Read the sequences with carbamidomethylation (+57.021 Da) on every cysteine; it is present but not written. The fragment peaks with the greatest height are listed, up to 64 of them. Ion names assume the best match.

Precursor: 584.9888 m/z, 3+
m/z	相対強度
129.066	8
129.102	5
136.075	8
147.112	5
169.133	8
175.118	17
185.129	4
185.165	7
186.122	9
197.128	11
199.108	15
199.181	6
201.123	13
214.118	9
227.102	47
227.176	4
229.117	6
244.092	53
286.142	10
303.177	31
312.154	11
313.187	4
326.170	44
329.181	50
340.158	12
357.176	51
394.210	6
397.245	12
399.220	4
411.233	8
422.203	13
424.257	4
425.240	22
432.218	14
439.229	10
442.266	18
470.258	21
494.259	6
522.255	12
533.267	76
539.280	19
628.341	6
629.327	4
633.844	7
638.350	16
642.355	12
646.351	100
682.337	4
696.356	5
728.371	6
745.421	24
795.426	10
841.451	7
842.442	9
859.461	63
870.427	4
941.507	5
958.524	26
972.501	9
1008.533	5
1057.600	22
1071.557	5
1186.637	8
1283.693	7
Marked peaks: 175.118 is y1 +R, 303.177 is y2 +Q, 432.218 is y3 +E, 533.267 is y4 +T, 646.351 is y5 +L, 745.421 is y6 +V, 859.461 is y7 +N, 958.524 is y8 +V, 1057.600 is y9 +V, 1186.637 is y10 +E, 1283.693 is y11 +P, 642.355 is y11++, 841.451 is y15++, 129.066 is b2 +AG, 244.092 is b3 +D, 357.176 is b4 +I, 470.258 is b5 +I, 696.356 is b7 +PE, 795.426 is b8 +V, 1008.533 is b10 +VN, 628.341 is y5-H2O, 629.327 is y5-NH3, 842.442 is y7-NH3, 941.507 is y8-NH3, 329.181 is a4, 442.266 is a5, 186.122 is internal-VN-CO, 199.108 is internal-PE-CO, 199.181 is internal-II-CO, 201.123 is internal-DI-CO, 214.118 is internal-VN, 227.102 is internal-PE, 227.176 is internal-II, 229.117 is internal-DI, 313.187 is internal-VVN, 326.170 is internal-PEV, 399.220 is internal-GDII, 425.240 is internal-PEVV, 539.280 is internal-PEVVN, 638.350 is internal-PEVVNV
Candidate sequences: {"AGDIIPEVVNVLTEQR": "99%"}
Modifications: none
Molecular formula: C76H129N21O26
Precursor mass error: +1.6 ppm
Cleavages seen: 15 of 15
Observed mass: 1751.945 Da

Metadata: Organism of origin: Bacillus atrophaeus ATCC 9372. Sample details: strain: ATCC 9372; material: spores; extract: SDS-PAGE single band, trypsin digest. Proteins were proteolysed with trypsin. Instrument: Q Exactive HF.